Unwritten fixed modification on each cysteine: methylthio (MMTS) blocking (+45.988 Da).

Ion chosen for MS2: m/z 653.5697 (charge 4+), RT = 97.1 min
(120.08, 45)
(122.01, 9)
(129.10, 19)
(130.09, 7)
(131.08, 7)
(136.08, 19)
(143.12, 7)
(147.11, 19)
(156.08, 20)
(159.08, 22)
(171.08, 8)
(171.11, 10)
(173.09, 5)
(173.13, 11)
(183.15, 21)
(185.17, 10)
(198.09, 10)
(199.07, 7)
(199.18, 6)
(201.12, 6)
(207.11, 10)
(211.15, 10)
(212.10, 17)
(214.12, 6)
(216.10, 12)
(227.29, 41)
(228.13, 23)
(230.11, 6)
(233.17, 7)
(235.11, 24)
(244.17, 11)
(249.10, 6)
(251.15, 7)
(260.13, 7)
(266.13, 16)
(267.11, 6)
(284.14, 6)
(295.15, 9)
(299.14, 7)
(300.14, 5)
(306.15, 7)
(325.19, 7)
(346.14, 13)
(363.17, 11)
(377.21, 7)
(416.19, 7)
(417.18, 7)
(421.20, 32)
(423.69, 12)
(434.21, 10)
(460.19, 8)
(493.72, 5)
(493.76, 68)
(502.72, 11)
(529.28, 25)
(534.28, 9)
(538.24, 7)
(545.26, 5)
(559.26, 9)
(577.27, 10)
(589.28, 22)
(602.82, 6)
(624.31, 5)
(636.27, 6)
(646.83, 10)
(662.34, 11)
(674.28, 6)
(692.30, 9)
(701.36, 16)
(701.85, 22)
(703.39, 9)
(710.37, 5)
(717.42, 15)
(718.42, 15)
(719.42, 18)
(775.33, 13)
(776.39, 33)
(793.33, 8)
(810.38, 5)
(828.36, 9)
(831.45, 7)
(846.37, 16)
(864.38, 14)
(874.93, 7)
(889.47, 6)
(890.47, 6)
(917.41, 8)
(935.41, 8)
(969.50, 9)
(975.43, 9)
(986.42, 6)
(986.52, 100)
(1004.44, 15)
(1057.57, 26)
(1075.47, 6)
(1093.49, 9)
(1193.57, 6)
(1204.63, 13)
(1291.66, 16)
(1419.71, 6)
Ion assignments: 120.08 immonium F, 131.08 a2, 143.12 AV-CO internal, 156.08 y1, 159.08 b2, 171.11 AV internal, 173.09 TA internal, 183.15 PI-CO internal, 198.09 QS-H2O internal, 207.11 SF-CO internal, 211.15 PI internal, 212.10 AAS-H2O internal, 216.10 QS internal, 228.13 VQ internal, 230.11 AAS internal, 235.11 SF internal, 251.15 IH internal, 260.13 b3, 266.13 y2-H2O, 267.11 y2-NH3, 284.14 y2, 306.15 SFA internal, 325.19 PIN internal, 346.14 MVD internal, 363.17 QSF internal, 421.20 y3, 434.21 QSFA internal, 460.19 b5-H2O, 493.76 y8++, 529.28 y9++, 534.28 y4, 559.26 b6-H2O, 577.27 b6, 602.82 y10++, 662.34 y5, 674.28 b7-H2O, 692.30 b7, 701.36 y12-H2O++, 701.85 y12-NH3++, 703.39 PINQIH internal, 710.37 y12++, 775.33 b8-H2O, 776.39 y6, 846.37 b9-H2O, 864.38 b9, 889.47 y7, 890.47 y7 iso1, 917.41 b10-H2O, 935.41 b10, 969.50 y8-NH3, 986.52 y8, 1004.44 b11-H2O, 1057.57 y9, 1075.47 b12-H2O, 1093.49 b12, 1204.63 y10, 1291.66 y11, 1419.71 y12
Call: TGTSMVDTAASAVQSFAPINQIHQH
P(correct): 99%
Mass error: +0.0 ppm
Explained intensity: 68%
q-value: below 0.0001
Source protein: Oil body-associated protein 1A (OBAP1A, Q9ZVY7)
Position in protein: 22-46
Organism: Arabidopsis thaliana
Cleavage: one end was not made by the enzyme
Residues the ladder does not order: T1-G2, S4-V6, T8-A9, S11-A12

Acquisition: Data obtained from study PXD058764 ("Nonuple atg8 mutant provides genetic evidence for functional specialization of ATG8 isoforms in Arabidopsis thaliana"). Origin (species): Arabidopsis thaliana. Sample details: strain: Col-0; material: seedlings, 7-day-old; extract: streptavidin pull-down of biotinylated proteins, on-bead trypsin digest. The proteins had been digested by trypsin. The peptide ions were fragmented by HCD; the mass spectrometer was Orbitrap Exploris 480.